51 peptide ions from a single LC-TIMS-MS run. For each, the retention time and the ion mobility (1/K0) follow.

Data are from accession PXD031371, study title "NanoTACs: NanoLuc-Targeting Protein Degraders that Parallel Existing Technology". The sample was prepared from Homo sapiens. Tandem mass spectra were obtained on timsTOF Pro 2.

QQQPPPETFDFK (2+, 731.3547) RT 63.3 min; 1/K0 = 0.969
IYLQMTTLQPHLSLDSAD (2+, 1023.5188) RT 99.3 min; 1/K0 = 1.154
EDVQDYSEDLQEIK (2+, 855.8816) RT 78.8 min; 1/K0 = 1.050
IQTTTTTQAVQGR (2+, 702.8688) RT 37.8 min; 1/K0 = 0.934
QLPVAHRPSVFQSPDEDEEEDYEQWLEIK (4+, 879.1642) RT 96.0 min; 1/K0 = 0.929
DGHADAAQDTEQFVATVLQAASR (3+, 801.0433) RT 109.9 min; 1/K0 = 1.012
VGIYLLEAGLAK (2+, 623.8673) RT 94.3 min; 1/K0 = 0.933
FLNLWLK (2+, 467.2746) RT 93.4 min; 1/K0 = 0.807
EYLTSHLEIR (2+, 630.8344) RT 61.0 min; 1/K0 = 0.937
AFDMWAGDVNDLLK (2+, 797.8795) RT 104.5 min; 1/K0 = 1.048
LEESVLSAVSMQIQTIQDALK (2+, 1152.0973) RT 116.3 min; 1/K0 = 1.287
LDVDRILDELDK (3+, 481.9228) RT 97.0 min; 1/K0 = 0.724
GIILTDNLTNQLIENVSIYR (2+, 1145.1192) RT 109.9 min; 1/K0 = 1.241
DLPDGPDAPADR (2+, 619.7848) RT 48.9 min; 1/K0 = 0.879
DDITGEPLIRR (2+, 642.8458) RT 55.0 min; 1/K0 = 0.916
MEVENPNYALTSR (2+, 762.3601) RT 61.8 min; 1/K0 = 0.984
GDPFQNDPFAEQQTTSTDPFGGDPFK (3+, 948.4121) RT 102.8 min; 1/K0 = 0.992
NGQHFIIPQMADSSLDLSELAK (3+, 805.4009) RT 99.6 min; 1/K0 = 0.944
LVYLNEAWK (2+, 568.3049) RT 76.8 min; 1/K0 = 0.879
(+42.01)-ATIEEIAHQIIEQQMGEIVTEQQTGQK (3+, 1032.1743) RT 117.0 min; 1/K0 = 1.147
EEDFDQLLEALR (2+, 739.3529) RT 106.0 min; 1/K0 = 0.978
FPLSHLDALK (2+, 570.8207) RT 69.5 min; 1/K0 = 0.862
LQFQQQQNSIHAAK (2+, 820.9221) RT 42.2 min; 1/K0 = 1.091
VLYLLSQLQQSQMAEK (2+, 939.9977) RT 95.2 min; 1/K0 = 1.201
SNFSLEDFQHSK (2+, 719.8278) RT 61.1 min; 1/K0 = 0.985
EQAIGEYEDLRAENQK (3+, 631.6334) RT 54.1 min; 1/K0 = 0.872
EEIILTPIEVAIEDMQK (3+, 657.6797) RT 113.5 min; 1/K0 = 0.908
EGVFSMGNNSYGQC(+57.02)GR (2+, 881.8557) RT 64.5 min; 1/K0 = 1.033
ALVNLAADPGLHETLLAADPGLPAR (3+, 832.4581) RT 98.5 min; 1/K0 = 1.051
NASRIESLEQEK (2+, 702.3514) RT 39.4 min; 1/K0 = 0.966
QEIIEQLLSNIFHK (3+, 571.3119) RT 112.1 min; 1/K0 = 0.837
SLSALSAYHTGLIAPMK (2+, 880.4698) RT 82.4 min; 1/K0 = 1.135
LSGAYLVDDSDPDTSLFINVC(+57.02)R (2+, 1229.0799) RT 101.4 min; 1/K0 = 1.243
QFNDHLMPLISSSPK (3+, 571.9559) RT 77.5 min; 1/K0 = 0.871
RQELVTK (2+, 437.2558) RT 11.2 min; 1/K0 = 0.753
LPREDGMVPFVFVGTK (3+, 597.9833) RT 92.6 min; 1/K0 = 0.822
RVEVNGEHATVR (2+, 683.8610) RT 12.6 min; 1/K0 = 0.934
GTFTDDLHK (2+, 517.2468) RT 40.1 min; 1/K0 = 0.812
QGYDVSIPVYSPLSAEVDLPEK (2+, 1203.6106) RT 102.9 min; 1/K0 = 1.268
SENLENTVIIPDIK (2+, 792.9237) RT 88.3 min; 1/K0 = 1.026
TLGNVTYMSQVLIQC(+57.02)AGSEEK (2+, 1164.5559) RT 97.4 min; 1/K0 = 1.239
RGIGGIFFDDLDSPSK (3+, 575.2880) RT 90.4 min; 1/K0 = 0.800
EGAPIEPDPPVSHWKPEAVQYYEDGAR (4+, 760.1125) RT 83.5 min; 1/K0 = 0.908
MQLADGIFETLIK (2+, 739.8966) RT 106.7 min; 1/K0 = 1.015
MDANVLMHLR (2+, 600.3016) RT 70.9 min; 1/K0 = 0.930
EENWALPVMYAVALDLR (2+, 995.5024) RT 116.0 min; 1/K0 = 1.171
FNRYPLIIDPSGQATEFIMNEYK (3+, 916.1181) RT 103.8 min; 1/K0 = 0.968
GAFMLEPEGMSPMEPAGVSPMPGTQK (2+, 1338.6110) RT 98.6 min; 1/K0 = 1.300
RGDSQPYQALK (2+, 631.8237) RT 34.1 min; 1/K0 = 0.918
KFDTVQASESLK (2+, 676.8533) RT 45.9 min; 1/K0 = 0.939
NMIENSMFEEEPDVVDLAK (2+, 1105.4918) RT 99.5 min; 1/K0 = 1.209